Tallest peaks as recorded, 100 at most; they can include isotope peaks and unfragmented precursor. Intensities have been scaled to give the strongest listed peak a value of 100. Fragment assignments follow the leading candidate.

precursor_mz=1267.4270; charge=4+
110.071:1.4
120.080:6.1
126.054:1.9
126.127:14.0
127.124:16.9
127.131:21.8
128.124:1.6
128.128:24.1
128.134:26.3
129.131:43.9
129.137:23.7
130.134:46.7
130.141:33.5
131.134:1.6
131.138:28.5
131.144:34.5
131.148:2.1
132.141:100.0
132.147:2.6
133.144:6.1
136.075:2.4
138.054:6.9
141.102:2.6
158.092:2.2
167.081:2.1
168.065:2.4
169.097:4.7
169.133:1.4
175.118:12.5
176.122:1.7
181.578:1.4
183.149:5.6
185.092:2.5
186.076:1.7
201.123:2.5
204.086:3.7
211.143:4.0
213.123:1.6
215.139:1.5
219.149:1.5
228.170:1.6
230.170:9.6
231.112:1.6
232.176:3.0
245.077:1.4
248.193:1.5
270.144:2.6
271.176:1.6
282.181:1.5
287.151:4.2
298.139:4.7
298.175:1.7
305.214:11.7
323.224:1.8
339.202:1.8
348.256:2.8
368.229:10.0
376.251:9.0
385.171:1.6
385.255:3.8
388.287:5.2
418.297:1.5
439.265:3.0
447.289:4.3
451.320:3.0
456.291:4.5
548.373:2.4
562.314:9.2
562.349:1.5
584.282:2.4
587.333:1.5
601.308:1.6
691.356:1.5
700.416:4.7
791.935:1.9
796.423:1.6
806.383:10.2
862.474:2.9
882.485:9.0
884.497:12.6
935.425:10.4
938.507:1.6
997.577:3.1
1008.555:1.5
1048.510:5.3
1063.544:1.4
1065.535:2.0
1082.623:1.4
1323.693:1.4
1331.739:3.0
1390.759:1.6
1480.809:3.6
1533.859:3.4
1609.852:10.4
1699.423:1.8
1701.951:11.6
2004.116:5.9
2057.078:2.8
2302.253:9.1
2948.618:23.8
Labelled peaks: 175.118 = y1 +R, 385.255 = y3 +PL, 456.291 = y4 +A, 587.333 = y5 +M, 700.416 = y6 +L, 884.497 = y8 +PS, 997.577 = y9 +L, 376.251 = b1 +(tmtpro)-A, 447.289 = b2 +A, 562.314 = b3 +D, 691.356 = b4 +E, 806.383 = b5 +D, 935.425 = b6 +E, 1048.510 = b7 +L, 1480.809 = b8 +K(tmtpro), 1609.852 = b9 +E, 158.092 = y1-NH3, 271.176 = y2-NH3, 368.229 = y3-NH3, 439.265 = y4-NH3, 2004.116 = y18-CH4SO, 796.423 = b9-H2O++, 1063.544 = b14-NH3++, 348.256 = a1, 282.181 = IPA internal, 298.139 = PAE internal, 298.175 = LPS internal, 339.202 = PLQ internal, 601.308 = PAEFR internal, 120.080 = immonium F, 305.214 = cleaved tag, 126.127 = reporter ion, 127.124 = reporter ion, 127.131 = reporter ion, 128.124 = reporter ion, 128.128 = reporter ion, 128.134 = reporter ion, 129.131 = reporter ion, 129.137 = reporter ion, 130.134 = reporter ion, 130.141 = reporter ion, 131.134 = reporter ion, 131.138 = reporter ion, 131.144 = reporter ion, 131.148 = reporter ion, 132.141 = reporter ion, 132.147 = reporter ion, 133.144 = reporter ion, 176.122 = y1 iso1
Peptide: (tmtpro)-AADEDELK(tmtpro)EIAFDSSLVFIPAEFRPAPLQNM(ox)LPSLMAPLR
Match probability: 90%
Close rivals: none found
Modifications: a TMTpro tag on the N-terminus, a TMTpro tag on K8 and oxidation on M31
Elemental formula: C217[13C]14H367N51[15N]4O67S2
Calculated mass: 5065.6794 Da
Precursor mass error: -0.1 ppm
Bond coverage: 16 of 39
Precursor neutral mass: 5065.679 Da

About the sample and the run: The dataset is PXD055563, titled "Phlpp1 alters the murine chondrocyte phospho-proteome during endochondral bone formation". Sample: Mus musculus. Experimental condition: material: chondrocytes; extract: total protein (unenriched); fraction: 10. Enzyme used for proteolysis: trypsin. The experiment used Orbitrap Fusion Lumos as its mass spectrometer.